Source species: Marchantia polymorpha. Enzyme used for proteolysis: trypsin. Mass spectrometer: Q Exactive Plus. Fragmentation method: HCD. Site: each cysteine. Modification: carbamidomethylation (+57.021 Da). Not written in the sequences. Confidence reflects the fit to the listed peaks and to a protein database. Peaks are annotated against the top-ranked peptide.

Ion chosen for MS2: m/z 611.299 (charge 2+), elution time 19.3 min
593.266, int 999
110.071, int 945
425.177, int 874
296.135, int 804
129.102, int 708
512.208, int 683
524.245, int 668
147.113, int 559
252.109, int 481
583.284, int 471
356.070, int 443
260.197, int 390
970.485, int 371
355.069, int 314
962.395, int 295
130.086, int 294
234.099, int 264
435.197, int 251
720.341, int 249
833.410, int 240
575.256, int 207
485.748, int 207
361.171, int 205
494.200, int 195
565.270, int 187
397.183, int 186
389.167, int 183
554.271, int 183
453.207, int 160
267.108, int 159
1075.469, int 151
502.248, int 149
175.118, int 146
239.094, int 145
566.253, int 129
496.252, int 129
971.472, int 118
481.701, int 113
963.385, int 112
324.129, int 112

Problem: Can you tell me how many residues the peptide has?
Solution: The peptide is 11 residues long.

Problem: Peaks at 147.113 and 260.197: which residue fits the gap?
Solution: Spacing 113.084 -> leucine or isoleucine (L/I), residue mass 113.084.

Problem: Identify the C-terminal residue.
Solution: Lysine (K)

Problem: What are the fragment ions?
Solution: 147.113 is y1; 260.197 is y2; 720.341 is y6; 970.485 is y8; 485.748 is y8^2+; 554.271 is y9^2+; 252.109 is b3; 389.167 is b4; 502.248 is b5; 962.395 is b9; 481.701 is b9^2+; 1075.469 is b10; 129.102 is y1-H2O; 130.086 is y1-NH3; 234.099 is b3-H2O; 361.171 is a4; 110.071 is Imm-H

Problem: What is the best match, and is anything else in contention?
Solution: GGHHLSEDELK (secure, 99%)

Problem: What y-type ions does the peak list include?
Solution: y1, y2, y6, y8 and y9.

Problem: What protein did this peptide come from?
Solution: Serine/threonine-protein phosphatase (AXG93_3218s1140, A0A176WJC1), residues 12 to 22.

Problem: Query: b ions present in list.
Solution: b3, b4, b5, b9 and b10.